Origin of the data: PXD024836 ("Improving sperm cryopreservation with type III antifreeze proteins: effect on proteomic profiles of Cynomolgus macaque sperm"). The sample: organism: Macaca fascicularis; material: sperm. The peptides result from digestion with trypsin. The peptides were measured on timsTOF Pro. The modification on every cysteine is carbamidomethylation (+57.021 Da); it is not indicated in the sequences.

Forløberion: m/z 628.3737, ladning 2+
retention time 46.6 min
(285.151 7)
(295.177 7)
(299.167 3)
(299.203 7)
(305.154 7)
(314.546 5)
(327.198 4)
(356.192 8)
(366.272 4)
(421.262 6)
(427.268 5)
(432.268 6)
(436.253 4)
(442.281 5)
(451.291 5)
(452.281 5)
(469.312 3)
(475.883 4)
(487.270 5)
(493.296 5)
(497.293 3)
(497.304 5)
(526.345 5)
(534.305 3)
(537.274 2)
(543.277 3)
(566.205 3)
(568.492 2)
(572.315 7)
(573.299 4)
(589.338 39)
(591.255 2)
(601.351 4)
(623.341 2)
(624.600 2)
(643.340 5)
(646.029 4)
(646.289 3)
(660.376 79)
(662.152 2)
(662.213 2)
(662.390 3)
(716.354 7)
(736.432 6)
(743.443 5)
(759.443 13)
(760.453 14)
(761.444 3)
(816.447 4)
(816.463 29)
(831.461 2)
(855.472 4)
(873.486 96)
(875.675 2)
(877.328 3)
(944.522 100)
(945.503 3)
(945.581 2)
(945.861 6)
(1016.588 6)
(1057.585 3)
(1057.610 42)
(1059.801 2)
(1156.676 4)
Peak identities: 589.34 y(5), 660.38 y(6), 759.44 y(7), 816.46 y(8), 873.49 y(9), 944.52 y(10), 1057.61 y(11), 1156.68 y(12), 497.30 b(6), 305.15 y(2)-NH3, 572.32 y(5)-NH3, 469.31 a(6), 285.15 internal AGGV, 299.17 internal LAGG
Best candidate: VVLAGGVAPAVFR (99%)
Modifications: none
Monoisotopic mass: 1254.7448 Da
Explained intensity: 67%
Cleavages seen: 8 of 12
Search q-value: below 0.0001
Observed mass: 1254.733 Da
Order not fixed by the main ion series: P9-R13